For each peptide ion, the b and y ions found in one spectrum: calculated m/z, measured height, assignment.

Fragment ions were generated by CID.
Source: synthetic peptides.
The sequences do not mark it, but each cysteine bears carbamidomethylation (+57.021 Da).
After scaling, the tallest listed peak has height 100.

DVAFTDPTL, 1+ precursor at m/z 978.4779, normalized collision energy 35
286.140:5 <b3>
330.202:32 <y3>
433.208:18 <b4>
445.229:22 <y4>
534.256:13 <b5>
546.277:21 <y5>
649.283:100 <b6>
693.345:47 <y6>
746.336:16 <b7>
764.383:60 <y7>
847.383:49 <b8>
863.451:3 <y8>

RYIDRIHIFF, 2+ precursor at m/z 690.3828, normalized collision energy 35
313.155:5 <y2>
320.172:3 <b2>
352.696:2 <b5^2>
409.238:1 <b6^2>
416.745:2 <y6^2>
426.239:6 <y3>
433.256:5 <b3>
477.767:28 <b7^2>
530.801:11 <y8^2>
534.309:23 <b8^2>
548.283:99 <b4>
563.298:7 <y4>
607.843:61 <b9^2>
612.332:2 <y9^2>
676.382:3 <y5>
704.384:3 <b5>
817.468:3 <b6>
832.483:100 <y6>
947.510:6 <y7>
1060.594:5 <y8>
1067.611:2 <b8>
1223.657:14 <y9>

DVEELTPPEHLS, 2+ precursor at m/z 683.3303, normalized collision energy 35
215.103:3 <b2>
219.134:1 <y2>
344.145:7 <b3>
356.193:17 <y3>
390.698:3 <y7^2>
447.240:2 <y8^2>
473.188:25 <b4>
485.235:7 <y4>
511.761:3 <y9^2>
574.267:96 <b10^2>
576.283:19 <y10^2>
582.288:37 <y5>
586.272:82 <b5>
625.817:18 <y11^2>
630.809:57 <b11^2>
679.341:9 <y6>
687.320:4 <b6>
780.389:100 <y7>
784.372:6 <b7>
881.425:2 <b8>
893.473:18 <y8>
1010.468:14 <b9>
1022.515:11 <y9>
1147.527:4 <b10>
1151.558:3 <y10>

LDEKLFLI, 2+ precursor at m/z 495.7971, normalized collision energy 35
229.118:20 <b2>
245.186:17 <y2>
358.161:6 <b3>
373.708:10 <b6^2>
381.742:5 <y6^2>
392.254:7 <y3>
430.250:40 <b7^2>
439.255:10 <y7^2>
486.256:47 <b4>
505.338:1 <y4>
599.340:9 <b5>
633.433:10 <y5>
746.408:27 <b6>
762.476:45 <y6>
859.492:100 <b7>
877.503:11 <y7>

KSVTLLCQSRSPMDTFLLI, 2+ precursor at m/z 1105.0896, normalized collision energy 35
529.334:2 <b5>
587.324:1 <b10^2>
606.386:1 <y5>
630.840:1 <b11^2>
642.419:4 <b6>
744.887:4 <b13^2>
784.384:2 <y13^2>
802.449:17 <b7>
852.924:6 <b15^2>
926.458:30 <b16^2>
930.508:3 <b8>
947.992:2 <y16^2>
949.506:5 <y8>
983.000:97 <b17^2>
1017.540:6 <b9>
1036.538:5 <y9>
1039.542:100 <b18^2>
1041.042:6 <y18^2>
1173.641:10 <b10>
1192.639:3 <y10>
1260.673:9 <b11>
1279.672:4 <y11>
1407.730:2 <y12>
1488.766:4 <b13>
1567.761:5 <y13>
1603.793:11 <b14>
1680.845:3 <y14>
1704.841:2 <b15>
1894.977:1 <y16>

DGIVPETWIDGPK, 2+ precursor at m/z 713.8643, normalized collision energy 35
286.140:22 <b3>
301.187:2 <y3>
385.208:21 <b4>
521.764:14 <y9^2>
571.298:25 <y10^2>
816.425:2 <y7>
945.468:1 <y8>
1042.520:100 <y9>
1141.589:12 <y10>

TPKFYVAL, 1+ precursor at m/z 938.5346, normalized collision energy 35
327.203:2 <b3>
474.271:10 <b4>
612.339:2 <y5>
637.334:20 <b5>
736.403:100 <b6>
740.434:43 <y6>
807.440:80 <b7>
837.487:2 <y7>

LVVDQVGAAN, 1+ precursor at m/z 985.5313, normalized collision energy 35
427.255:2 <b4>
431.225:4 <y5>
555.314:9 <b5>
559.283:3 <y6>
654.382:23 <b6>
674.310:6 <y7>
711.404:7 <b7>
773.379:5 <y8>
782.441:41 <b8>
853.478:100 <b9>